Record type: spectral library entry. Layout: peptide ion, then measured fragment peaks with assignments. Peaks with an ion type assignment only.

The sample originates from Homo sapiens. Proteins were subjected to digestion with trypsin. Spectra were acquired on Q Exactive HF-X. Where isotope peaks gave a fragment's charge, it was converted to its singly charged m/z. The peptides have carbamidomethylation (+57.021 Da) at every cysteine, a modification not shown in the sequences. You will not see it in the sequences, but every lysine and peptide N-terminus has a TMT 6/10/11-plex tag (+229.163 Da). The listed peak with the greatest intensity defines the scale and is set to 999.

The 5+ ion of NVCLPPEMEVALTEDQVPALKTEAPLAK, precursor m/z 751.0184
(101.071 39)[immonium Q] (102.055 50)[immonium E] (104.053 38)[immonium M] (133.043 38)[immonium C(cam)] (169.098 71)[int. PA]
(195.113 42)[int. PP] (227.103 46)[int. PE] (230.171 356)[cleaved tag] (231.098 69)[int. TE] (244.093 59)[int. DQ]
(261.091 50)[int. EM] (324.157 175)[int. PPE] (344.214 67)[b1] (346.125 49)[int. TED] (376.277 173)[y1]
(443.283 92)[b2] (447.314 152)[y2] (455.197 42)[int. PPEM] (487.187 38)[int. PEME] (560.399 53)[y3]
(575.319 40)[a3] (584.240 182)[int. PPEME] (603.314 360)[b3] (639.441 98)[y4-H2O] (657.451 309)[y4]
(683.309 46)[int. PPEMEV] (688.402 104)[a4] (716.398 598)[b4] (728.490 77)[y5] (813.452 62)[b5]
(869.532 82)[int. PALKTE] (940.569 110)[y7-H2O] (958.580 40)[y7] (1039.548 120)[b7] (1299.631 69)[b9]
(1315.835 52)[y8] (1428.925 51)[y9] (1597.014 999)[y11]
How sure: 99%

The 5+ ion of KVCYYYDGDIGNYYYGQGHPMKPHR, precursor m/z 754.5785
(101.071 15)[immonium Q] (110.072 60)[immonium H] (136.076 481)[immonium Y] (167.093 22)[int. GH-CO] (172.072 24)[int. GN]
(175.119 94)[y1] (195.088 16)[int. GH] (230.171 146)[cleaved tag] (299.140 45)[int. YY-CO] (327.136 14)[int. YY]
(335.136 15)[int. GNY] (343.753 13)[b2²⁺] (409.232 73)[y3] (586.361 22)[int. PMK] (846.529 66)[b3]
(977.559 13)[y6-NH3] (981.599 52)[a4] (994.585 329)[y6] (1009.593 138)[b4] (1144.662 77)[a5]
(1172.657 220)[b5] (1188.665 74)[y8] (1299.692 21)[y9-NH3] (1307.727 31)[a6] (1316.723 25)[y9]
(1335.720 102)[b6] (1373.745 232)[y10] (1450.748 249)[b7] (1519.787 23)[y11-NH3] (1536.811 335)[y11]
(1604.785 30)[b9-H2O] (1622.798 999)[b9] (1699.874 158)[y12] (1792.903 146)[b11] (1862.933 37)[y13]
(1906.946 143)[b12] (2034.004 33)[y15] (2070.015 22)[b13]
How sure: 99%